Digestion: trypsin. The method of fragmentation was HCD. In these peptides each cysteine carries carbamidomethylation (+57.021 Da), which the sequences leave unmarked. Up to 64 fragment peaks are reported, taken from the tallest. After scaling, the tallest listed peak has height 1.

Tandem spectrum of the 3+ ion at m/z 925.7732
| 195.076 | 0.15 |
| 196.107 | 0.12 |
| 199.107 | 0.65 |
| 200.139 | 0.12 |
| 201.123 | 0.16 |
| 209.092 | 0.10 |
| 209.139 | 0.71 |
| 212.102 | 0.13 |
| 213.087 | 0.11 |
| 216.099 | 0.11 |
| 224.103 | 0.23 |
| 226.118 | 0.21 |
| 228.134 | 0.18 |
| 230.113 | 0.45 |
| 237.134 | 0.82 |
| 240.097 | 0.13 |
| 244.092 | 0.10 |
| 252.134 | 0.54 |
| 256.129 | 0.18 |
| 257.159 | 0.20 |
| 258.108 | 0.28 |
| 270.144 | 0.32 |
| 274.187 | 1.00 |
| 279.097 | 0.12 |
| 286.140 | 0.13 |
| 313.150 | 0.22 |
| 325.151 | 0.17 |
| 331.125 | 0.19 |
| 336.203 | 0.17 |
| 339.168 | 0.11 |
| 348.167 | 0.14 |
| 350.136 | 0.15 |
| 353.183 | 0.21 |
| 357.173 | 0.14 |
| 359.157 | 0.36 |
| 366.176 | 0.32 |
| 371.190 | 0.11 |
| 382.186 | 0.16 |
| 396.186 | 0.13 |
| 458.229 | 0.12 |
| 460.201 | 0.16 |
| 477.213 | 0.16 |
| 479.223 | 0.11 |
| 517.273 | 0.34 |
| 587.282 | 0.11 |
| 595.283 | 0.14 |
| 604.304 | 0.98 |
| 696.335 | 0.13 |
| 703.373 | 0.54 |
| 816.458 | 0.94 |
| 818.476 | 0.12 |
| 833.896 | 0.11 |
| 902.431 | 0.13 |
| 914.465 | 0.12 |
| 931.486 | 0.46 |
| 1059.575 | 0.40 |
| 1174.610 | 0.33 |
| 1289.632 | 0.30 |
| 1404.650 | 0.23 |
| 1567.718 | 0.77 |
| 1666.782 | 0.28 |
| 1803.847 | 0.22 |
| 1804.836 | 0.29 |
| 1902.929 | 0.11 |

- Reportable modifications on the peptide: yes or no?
  No, there is none to report.

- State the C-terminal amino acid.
  R (arginine).

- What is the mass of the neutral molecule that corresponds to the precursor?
  M = (m/z − 1.00728) × 3 = 2774.298 Da.

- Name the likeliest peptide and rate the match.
  1) GSPTATTQEVHVYDDDKDLVSGGEVR, probability 99%

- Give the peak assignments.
  199.107 internal-PT, 209.139 internal-VH-CO, 212.102 internal-TQ-H2O, 224.103 b3-H2O, 230.113 internal-TQ, 237.134 internal-VH, 240.097 internal-QE-H2O, 244.092 internal-GGE, 252.134 internal-PTA-H2O, 257.159 y2-NH3, 258.108 internal-QE, 270.144 internal-PTA, 274.187 y2, 279.097 internal-YD, 286.140 internal-SPT, 325.151 b4-H2O, 331.125 internal-SGGE, 336.203 internal-VHV, 348.167 internal-EVH-H2O, 359.157 internal-TQE, 366.176 internal-EVH, 371.190 internal-PTAT, 396.186 b5-H2O, 460.201 internal-TTQE, 517.273 y5, 587.282 y6-NH3, 604.304 y6, 703.373 y7, 816.458 y8, 833.896 y15^2, 902.431 y16^2, 914.465 y9-NH3, 931.486 y9, 1059.575 y10, 1174.610 y11, 1289.632 y12, 1404.650 y13, 1567.718 y14, 1666.782 y15, 1803.847 y16, 1804.836 y16+i, 1902.929 y17

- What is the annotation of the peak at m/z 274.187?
  m/z 274.187 is assigned as y2, that is, the last 2 residues (VR), charge 1+.

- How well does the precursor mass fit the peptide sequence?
  The theoretical m/z is 925.7738, which gives an error of -0.6 ppm.